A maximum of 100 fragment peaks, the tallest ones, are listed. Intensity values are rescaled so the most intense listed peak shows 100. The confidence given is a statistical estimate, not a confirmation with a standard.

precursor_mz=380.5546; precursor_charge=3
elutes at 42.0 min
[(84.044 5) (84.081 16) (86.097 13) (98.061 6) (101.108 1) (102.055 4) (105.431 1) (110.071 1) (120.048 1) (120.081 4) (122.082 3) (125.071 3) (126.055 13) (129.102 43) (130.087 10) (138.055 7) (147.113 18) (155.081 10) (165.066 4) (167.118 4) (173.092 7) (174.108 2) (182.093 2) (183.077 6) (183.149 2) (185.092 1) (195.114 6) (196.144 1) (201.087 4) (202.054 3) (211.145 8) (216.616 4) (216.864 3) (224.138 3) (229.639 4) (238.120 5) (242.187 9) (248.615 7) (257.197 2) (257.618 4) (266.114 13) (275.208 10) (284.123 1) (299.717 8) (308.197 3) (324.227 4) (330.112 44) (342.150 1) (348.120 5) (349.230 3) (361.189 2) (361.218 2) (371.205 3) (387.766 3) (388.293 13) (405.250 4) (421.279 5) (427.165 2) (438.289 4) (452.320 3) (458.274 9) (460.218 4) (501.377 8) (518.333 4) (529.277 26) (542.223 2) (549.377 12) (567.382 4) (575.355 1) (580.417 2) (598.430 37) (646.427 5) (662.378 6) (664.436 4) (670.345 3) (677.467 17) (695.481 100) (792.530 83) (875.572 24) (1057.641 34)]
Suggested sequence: EAM[+15.9949]PPPLLKK
Reliability: 0.99
Not ruled out: n/a
Modifications: oxidation on M3
Calculated monoisotopic mass: 1138.6420 Da
Bonds covered: 8 of 9
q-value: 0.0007
Source protein: E3 ubiquitin-protein ligase DZIP3 (DZIP3, Q86Y13)
Residues: 414-423
Measured neutral mass: 1138.642 Da
Peak labels:
m/z 84.044: imm. E-H2O
m/z 84.081: imm. K-NH3
m/z 86.097: imm. L/I
m/z 101.108: imm. K
m/z 102.055: a1+
m/z 129.102: y1-H2O+
m/z 130.087: y1-NH3+
m/z 147.113: y1+
m/z 167.118: internal PP-CO
m/z 173.092: a2+
m/z 183.077: b2-H2O+
m/z 183.149: internal PL-CO
m/z 195.114: internal PP
m/z 201.087: b2+
m/z 211.145: internal PL
m/z 242.187: internal LK
m/z 257.197: y2-H2O+
m/z 275.208: y2+
m/z 284.123: b3-CH4SO+
m/z 299.717: y5++
m/z 308.197: internal PPL
m/z 324.227: internal PLL
m/z 330.112: b3-H2O+
m/z 342.150: internal M[+15.9949]PP
m/z 348.120: b3+
m/z 388.293: y3+
m/z 405.250: internal PPPL
m/z 421.279: internal PPLL
m/z 427.165: b4-H2O+
m/z 452.320: internal PLLK
m/z 501.377: y4+
m/z 518.333: internal PPPLL
m/z 542.223: b5+
m/z 549.377: internal PPLLK
m/z 598.430: y5+
m/z 646.427: internal PPPLLK
m/z 695.481: y6+
m/z 792.530: y7+
m/z 875.572: y8-CH4SO+

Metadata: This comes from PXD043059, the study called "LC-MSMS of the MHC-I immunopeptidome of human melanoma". The analysed material came from Homo sapiens. Conditions of this sample: extract: MHC class I immunoprecipitated peptides. Proteolytic digestion was not part of the sample preparation. Instrument | orbitrap.